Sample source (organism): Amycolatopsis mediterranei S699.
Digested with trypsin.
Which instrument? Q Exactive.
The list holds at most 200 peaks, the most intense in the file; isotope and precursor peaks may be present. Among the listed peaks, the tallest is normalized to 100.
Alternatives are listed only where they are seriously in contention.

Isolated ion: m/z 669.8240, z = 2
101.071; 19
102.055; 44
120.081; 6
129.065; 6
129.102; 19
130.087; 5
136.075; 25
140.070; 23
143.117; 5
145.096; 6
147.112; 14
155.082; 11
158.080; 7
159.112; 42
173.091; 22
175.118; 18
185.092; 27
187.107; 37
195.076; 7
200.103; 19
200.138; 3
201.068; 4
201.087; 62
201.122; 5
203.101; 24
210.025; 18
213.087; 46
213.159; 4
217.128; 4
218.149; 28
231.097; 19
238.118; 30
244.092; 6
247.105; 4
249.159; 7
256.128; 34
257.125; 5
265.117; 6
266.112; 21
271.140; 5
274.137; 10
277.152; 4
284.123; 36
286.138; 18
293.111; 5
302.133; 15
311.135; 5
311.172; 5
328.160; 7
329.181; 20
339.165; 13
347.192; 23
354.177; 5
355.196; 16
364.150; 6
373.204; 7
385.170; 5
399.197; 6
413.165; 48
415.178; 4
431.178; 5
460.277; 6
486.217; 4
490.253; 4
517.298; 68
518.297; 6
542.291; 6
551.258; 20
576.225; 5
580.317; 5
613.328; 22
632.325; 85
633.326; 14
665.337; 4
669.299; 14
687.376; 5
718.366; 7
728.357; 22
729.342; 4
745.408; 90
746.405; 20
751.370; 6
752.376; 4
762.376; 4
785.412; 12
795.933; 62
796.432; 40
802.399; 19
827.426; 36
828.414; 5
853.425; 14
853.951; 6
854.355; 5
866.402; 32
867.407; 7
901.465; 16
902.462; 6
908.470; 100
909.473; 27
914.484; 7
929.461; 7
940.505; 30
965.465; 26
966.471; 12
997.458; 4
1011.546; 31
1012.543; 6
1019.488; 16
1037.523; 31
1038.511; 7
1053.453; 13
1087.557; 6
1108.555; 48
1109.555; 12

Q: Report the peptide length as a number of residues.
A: A total of 12 residues.

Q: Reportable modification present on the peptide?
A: No modifications to list.

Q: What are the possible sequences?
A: {"ETAEYLDGLEAK": "99%"}

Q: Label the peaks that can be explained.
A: 102.06 -> a1, 129.10 -> y1-H2O, 130.09 -> y1-NH3, 136.08 -> imm(Y), 145.10 -> internal-TA-CO, 147.11 -> y1, 155.08 -> internal-TA-H2O, 173.09 -> internal-TA, 200.14 -> y2-H2O, 201.09 -> internal-AE, 201.12 -> y2-NH3, 203.10 -> a2, 213.09 -> b2-H2O, 218.15 -> y2, 231.10 -> b2, 249.16 -> internal-YL-CO, 265.12 -> internal-EY-CO, 274.14 -> a3, 277.15 -> internal-YL, 284.12 -> b3-H2O, 286.14 -> internal-LDG, 293.11 -> internal-EY, 302.13 -> b3, 329.18 -> y3-H2O, 347.19 -> y3, 364.15 -> internal-AEY, 373.20 -> y7 2+, 413.17 -> b4-H2O, 431.18 -> b4, 460.28 -> y4, 517.30 -> y5, 518.30 -> y5 iso1, 576.23 -> b5-H2O, 632.33 -> y6, 633.33 -> y6 iso1, 745.41 -> y7, 746.41 -> y7 iso1, 908.47 -> y8, 909.47 -> y8 iso1, 1037.52 -> y9, 1108.56 -> y10, 1109.56 -> y10 iso1

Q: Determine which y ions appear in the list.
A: y1, y2, y3, y4, y5, y6, y7, y8, y9 and y10.

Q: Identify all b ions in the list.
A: b2, b3 and b4.

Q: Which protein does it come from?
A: Coproheme decarboxylase (chdC, A0A9R0NV20), residues 38 to 49.

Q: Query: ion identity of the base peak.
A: m/z 908.470: y8, the last 8 residues (YLDGLEAK), charge 1+.